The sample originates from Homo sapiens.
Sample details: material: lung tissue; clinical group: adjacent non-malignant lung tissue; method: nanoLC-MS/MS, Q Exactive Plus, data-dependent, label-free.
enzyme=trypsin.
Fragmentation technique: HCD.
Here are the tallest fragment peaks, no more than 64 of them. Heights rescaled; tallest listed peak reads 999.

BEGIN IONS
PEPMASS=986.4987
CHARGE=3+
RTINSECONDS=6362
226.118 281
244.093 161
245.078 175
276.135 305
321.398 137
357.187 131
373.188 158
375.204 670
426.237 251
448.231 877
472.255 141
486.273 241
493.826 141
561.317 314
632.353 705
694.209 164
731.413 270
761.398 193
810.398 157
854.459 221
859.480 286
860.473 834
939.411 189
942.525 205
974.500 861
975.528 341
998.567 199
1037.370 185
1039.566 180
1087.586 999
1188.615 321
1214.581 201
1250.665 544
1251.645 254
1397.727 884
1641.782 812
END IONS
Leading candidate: QFVPQFISQLQN(deam)EFYLDQVALSWR - more likely than not; or QFVPQFISQLQ(deam)NEFYLDQVALSWR - less likely; or QFVPQFISQ(deam)LQNEFYLDQVALSWR - less likely; or QFVPQ(deam)FISQLQNEFYLDQVALSWR - less likely
Positional isomers that this scan does not fully resolve.
Protein: Collagen alpha-2(VI) chain (COL6A2, P12110); Measured neutral mass: 2956.474 Da
Explained peaks, taking the likeliest candidate: 1087.586 = y9, 1397.727 = y11, 448.231 = y3, 974.500 = y8, 860.473 = b7, 1641.782 = y13, 632.353 = y5, 375.204 = b3, 1250.665 = y10, 561.317 = y4, 276.135 = b2, 859.480 = y7, 226.118 = int. PQ, 731.413 = y6, 486.273 = int. PQFI, 245.078 = int. N(deam)E, 244.093 = int. QN(deam), 373.188 = int. PQF, 472.255 = b4, 357.187 = b3-H2O